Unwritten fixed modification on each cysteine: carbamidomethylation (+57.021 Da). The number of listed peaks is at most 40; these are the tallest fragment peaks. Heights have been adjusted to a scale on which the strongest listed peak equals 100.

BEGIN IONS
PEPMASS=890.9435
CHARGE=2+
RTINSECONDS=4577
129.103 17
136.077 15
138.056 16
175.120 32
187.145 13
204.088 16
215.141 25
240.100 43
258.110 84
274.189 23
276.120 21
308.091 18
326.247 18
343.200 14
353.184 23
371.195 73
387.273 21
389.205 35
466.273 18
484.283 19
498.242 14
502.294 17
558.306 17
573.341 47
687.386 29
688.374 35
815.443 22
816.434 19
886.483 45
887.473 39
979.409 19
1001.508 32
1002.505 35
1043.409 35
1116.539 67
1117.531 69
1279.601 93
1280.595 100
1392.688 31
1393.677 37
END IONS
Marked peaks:
- y1, 175.120
- y2, 274.189
- y3, 387.273
- y5, 573.341
- y6, 687.386
- y7, 815.443
- y8, 886.483
- y9, 1001.508
- y10, 1116.539
- y11, 1279.601
- y12, 1392.688
- b3, 276.120
- b4, 389.205
- b5, 502.294
- b3-H2O, 258.110
- b4-H2O, 371.195
- b5-H2O, 484.283
- TL-CO internal, 187.145
- TL internal, 215.141
- Y immonium, 136.077
- y9 M+1, 1002.505
- y11 M+1, 1280.595
Candidate sequences:
1. SSTLLYDDAQNGEIVR (confidence 99%)
Chemical formula: C75H121N21O29
Calculated monoisotopic mass: 1779.8639 Da
Mass error: +4.8 ppm
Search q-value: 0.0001
Protein match: Senescence marker protein-30, putative (IscW_ISCW022359, B7QF78)
Organism: Ixodes scapularis
Measured neutral mass: 1779.872 Da
Stretches of unproven order: S1-T3, G12-E13

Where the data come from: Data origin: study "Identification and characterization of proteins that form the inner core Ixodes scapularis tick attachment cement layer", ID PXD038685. The study's record names Ixodes scapularis and Oryctolagus cuniculus. Sample details: extract: urea protein extract, trypsin digest. Cleaved with trypsin. Acquired on Q Exactive HF.